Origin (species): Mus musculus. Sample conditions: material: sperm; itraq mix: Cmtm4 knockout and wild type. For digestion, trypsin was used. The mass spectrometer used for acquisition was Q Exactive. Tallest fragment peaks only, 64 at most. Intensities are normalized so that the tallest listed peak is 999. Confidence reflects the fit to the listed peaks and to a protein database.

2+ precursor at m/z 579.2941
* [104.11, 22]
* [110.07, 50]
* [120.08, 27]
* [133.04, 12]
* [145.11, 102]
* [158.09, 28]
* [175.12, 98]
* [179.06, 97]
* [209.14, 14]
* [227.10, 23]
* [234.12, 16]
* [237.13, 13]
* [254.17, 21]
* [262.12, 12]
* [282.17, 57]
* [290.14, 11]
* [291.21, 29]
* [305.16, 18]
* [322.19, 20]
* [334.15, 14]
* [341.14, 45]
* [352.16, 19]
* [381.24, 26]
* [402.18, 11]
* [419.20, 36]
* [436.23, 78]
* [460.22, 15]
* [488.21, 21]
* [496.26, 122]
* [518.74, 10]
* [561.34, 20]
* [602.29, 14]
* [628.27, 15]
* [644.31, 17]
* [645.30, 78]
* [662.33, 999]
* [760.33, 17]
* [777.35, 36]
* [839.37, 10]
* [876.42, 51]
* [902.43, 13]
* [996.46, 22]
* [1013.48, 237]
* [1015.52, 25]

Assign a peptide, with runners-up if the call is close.
[iTRAQ4plex]-HVDPENFR
Estimated confidence: 0.99

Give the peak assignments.
662.33  y5+
496.26  b3+
145.11  cleaved tag
175.12  y1+
645.30  y5-NH3+
436.23  y3+
282.17  b1+
876.42  y7+
110.07  imm H
341.14  internal PEN
419.20  y3-NH3+
777.35  y6+
158.09  y1-NH3+
120.08  imm F
381.24  b2+
227.10  internal PE
254.17  a1+
488.21  internal PENF
322.19  y2+
305.16  y2-NH3+
760.33  y6-NH3+
234.12  internal NF-CO
262.12  internal NF